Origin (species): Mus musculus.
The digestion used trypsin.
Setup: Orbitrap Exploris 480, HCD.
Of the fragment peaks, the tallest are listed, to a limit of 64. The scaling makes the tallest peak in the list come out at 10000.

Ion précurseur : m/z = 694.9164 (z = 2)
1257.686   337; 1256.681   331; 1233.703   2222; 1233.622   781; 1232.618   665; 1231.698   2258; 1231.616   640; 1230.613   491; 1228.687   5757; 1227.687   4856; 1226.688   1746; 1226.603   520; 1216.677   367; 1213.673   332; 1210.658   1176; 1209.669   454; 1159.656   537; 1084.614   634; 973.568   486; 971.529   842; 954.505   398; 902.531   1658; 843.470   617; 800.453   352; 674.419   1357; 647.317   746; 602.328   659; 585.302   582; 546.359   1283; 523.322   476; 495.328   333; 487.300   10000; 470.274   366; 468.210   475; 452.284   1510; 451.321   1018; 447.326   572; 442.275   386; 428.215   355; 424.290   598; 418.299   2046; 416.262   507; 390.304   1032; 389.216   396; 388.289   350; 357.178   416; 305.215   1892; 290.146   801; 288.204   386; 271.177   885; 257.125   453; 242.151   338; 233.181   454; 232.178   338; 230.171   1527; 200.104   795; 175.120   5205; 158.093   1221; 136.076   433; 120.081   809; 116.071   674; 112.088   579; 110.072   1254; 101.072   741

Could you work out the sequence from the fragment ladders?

The precursor at m/z 694.9164 with charge 2+ has a neutral mass of 1387.818 Da.

We read the y series from the C-terminus, starting from water plus a proton (19.018):
y1 175.120: +156.102 = R
y2 288.204: +113.084 = L/I
y3 416.262: +128.058 = Q
y4 487.300: +71.038 = A
y5 602.328: +115.028 = D
y7 843.470: +241.142 = a gap, perhaps L/I + Q
y8 971.529: +128.059 = Q
Remainder from the last y ion to MH+: 417.30 = L/I with the terminal +304.21

b ladder from the N-terminus, baseline proton = 1.007:
b1 418.299: +417.292 = L/I with the terminal +304.21
b2 546.359: +128.060 = Q
b3 674.419: +128.060 = Q
b5 902.531: +228.112 = a gap, perhaps D + L/I, or E + V, or M + P
b6 973.568: +71.037 = A
MH+ less water exceeds the last b ion by 397.25, corresponding to an unread stretch

Across the two ladders, b 674.419 to the complement of y 602.328: 113.09 = L/I

The peptide matched here is (+304.21)-LQQLDAQLR; its mass is calculated as 1387.811 Da. Caveat: nothing in these steps tells L from I.

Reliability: near certain
Explained peaks:
101.07,imm(Q)
112.09,imm(R-17)
158.09,y1-17
175.12,y1
200.10,internal-AQ
242.15,internal-QL
257.13,internal-QQ
271.18,y2-17
288.20,y2
305.22,whole tag
357.18,internal-QLD
390.30,a1
416.26,y3
418.30,b1
428.22,internal-QLDA
470.27,y4-17
487.30,y4
546.36,b2
585.30,y5-17
602.33,y5
674.42,b3
843.47,y7
902.53,b5
954.51,y8-17
971.53,y8
973.57,b6